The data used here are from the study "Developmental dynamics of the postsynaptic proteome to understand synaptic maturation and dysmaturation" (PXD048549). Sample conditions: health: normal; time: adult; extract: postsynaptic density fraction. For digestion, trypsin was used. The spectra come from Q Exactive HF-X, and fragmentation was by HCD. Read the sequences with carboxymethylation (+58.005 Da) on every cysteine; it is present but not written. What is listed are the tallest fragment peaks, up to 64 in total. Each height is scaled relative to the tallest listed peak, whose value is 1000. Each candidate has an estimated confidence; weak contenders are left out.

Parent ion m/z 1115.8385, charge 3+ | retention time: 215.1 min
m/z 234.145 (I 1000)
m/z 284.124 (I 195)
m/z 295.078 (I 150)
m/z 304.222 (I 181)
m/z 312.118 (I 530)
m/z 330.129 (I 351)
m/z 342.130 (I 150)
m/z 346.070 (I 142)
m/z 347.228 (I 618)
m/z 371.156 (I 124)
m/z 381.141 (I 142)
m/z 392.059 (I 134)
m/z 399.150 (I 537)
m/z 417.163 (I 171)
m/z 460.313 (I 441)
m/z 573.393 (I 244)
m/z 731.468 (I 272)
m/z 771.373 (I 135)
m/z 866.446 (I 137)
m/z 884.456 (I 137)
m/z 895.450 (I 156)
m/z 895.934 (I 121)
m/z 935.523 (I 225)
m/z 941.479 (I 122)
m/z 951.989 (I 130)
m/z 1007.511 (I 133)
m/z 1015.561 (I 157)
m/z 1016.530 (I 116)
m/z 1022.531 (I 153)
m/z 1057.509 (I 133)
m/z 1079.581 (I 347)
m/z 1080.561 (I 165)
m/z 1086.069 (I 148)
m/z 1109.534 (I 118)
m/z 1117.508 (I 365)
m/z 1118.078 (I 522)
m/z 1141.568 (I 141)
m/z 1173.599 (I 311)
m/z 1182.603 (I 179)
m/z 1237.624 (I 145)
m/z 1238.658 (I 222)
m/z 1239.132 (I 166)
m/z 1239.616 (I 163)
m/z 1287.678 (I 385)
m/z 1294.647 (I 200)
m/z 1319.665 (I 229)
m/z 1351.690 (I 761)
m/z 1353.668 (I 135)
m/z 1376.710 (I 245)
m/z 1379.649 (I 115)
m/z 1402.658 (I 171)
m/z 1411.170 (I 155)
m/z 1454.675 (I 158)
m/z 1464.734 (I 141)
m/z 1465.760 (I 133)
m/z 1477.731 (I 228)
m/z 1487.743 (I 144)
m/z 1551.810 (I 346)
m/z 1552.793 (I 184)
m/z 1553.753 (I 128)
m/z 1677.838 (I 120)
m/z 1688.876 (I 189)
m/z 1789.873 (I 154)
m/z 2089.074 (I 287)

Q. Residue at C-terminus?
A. K, that is, lysine.

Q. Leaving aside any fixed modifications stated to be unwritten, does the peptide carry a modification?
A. Yes. The peptide carries the following: oxidation on M25.

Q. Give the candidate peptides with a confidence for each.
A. ESESCDCLQGFQLTHSLGGGTGSGM(ox)GTLLISK (99%)

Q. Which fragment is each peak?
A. 234.145 [y2], 347.228 [y3], 460.313 [y4], 573.393 [y5], 731.468 [y7], 895.450 [y19(2+)], 935.523 [y9], 951.989 [y20(2+)], 1007.511 [y21-NH3(2+)], 1079.581 [y11], 1080.561 [y22-H2O(2+)], 1118.078 [y23(2+)], 1173.599 [y24-NH3(2+)], 1237.624 [y13], 1238.658 [y25(2+)], 1294.647 [y14], 1351.690 [y15], 1551.810 [y17], 1688.876 [y18]